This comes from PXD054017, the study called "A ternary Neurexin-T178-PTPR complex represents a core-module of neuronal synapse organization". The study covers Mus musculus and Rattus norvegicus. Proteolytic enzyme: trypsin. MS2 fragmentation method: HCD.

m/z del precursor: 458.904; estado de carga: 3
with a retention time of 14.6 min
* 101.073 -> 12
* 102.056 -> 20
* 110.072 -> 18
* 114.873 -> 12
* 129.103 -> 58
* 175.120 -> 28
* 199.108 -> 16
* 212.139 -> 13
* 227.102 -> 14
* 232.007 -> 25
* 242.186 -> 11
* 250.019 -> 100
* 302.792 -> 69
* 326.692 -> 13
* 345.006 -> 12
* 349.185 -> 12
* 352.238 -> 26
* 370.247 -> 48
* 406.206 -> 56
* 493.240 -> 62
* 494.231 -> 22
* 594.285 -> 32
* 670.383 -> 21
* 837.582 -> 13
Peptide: KLQPEGQTSGSSR
Conf.: near certain, 99%
Modifications: none
Monoisotopic mass: 1373.6899 Da
Share of listed intensity explained: 50%
Bond coverage: 7 of 12
Order not shown by the fragments: K1-L2, P4-Q7
Marked peaks:
* 101.073 -> 12 = imm(Q)
* 102.056 -> 20 = imm(E)
* 110.072 -> 18 = ?
* 114.873 -> 12 = ?
* 129.103 -> 58 = ?
* 175.120 -> 28 = y1
* 199.108 -> 16 = internal-PE-CO
* 212.139 -> 13 = ?
* 227.102 -> 14 = internal-PE
* 232.007 -> 25 = ?
* 242.186 -> 11 = b2
* 250.019 -> 100 = ?
* 302.792 -> 69 = ?
* 326.692 -> 13 = ?
* 345.006 -> 12 = ?
* 349.185 -> 12 = y3
* 352.238 -> 26 = b3-H2O
* 370.247 -> 48 = b3
* 406.206 -> 56 = y4
* 493.240 -> 62 = y5
* 494.231 -> 22 = y10-H2O²⁺
* 594.285 -> 32 = y6
* 670.383 -> 21 = ?
* 837.582 -> 13 = ?